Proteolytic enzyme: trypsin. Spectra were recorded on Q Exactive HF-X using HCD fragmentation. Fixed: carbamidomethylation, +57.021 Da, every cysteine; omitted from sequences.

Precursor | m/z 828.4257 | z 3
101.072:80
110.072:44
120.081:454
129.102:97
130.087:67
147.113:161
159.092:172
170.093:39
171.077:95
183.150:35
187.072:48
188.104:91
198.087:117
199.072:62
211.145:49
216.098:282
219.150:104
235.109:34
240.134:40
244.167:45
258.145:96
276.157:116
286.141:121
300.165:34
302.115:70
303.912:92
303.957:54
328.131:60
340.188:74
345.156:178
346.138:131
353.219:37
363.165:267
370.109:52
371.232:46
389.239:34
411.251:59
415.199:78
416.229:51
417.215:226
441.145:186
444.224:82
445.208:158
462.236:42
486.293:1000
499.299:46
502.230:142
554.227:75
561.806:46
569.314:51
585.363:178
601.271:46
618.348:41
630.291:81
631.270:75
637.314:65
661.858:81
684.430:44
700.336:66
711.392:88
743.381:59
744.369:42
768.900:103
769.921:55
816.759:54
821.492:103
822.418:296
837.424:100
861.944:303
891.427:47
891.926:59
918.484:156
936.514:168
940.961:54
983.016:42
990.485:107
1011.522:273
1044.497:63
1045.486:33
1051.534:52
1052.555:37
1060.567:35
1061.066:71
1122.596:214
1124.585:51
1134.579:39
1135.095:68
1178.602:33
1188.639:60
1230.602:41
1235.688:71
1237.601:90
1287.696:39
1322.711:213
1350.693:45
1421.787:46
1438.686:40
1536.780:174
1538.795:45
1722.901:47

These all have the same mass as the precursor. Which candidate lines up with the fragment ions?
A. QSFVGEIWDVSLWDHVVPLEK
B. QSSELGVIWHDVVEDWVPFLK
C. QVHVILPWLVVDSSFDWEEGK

Which one? A, QSFVGEIWDVSLWDHVVPLEK. Ion types: b and y; matched: 29 for A, 5 for B and 3 for C.

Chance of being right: 0.99
Annotated peaks: 101.072 a1, 110.072 imm(H), 120.081 imm(F), 129.102 y1-H2O, 130.087 y1-NH3, 147.113 y1, 159.092 imm(W), 183.150 PL-CO internal, 187.072 GE internal, 188.104 a2, 198.087 b2-H2O, 199.072 b2-NH3, 211.145 PL internal, 216.098 b2, 235.109 SF internal, 258.145 y2-H2O, 276.157 y2, 286.141 VGE internal, 302.115 WD internal, 340.188 PLE internal, 345.156 b3-H2O, 346.138 b3-NH3, 363.165 b3, 371.232 y3-H2O, 389.239 y3, 411.251 y7++, 415.199 IWD internal, 444.224 b4-H2O, 445.208 b4-NH3, 462.236 b4, 486.293 y4, 502.230 b5-NH3, 561.806 y9++, 585.363 y5, 618.348 y10++, 630.291 b6-H2O, 631.270 b6-NH3, 661.858 y11++, 684.430 y6, 711.392 y12++, 743.381 b7-H2O, 744.369 b7-NH3, 768.900 y13++, 821.492 y7, 822.418 p-H2O+++, 861.944 y14++, 891.427 b15-H2O++, 891.926 b15-NH3++, 918.484 y15++, 936.514 y8, 940.961 b16-H2O++, 983.016 y16++, 990.485 b17-H2O++, 1011.522 y17++, 1044.497 b9-H2O, 1052.555 y18-NH3++, 1061.066 y18++, 1122.596 y9, 1134.579 y19++, 1230.602 b11-H2O, 1235.688 y10, 1322.711 y11, 1421.787 y12, 1536.780 y13, 1722.901 y14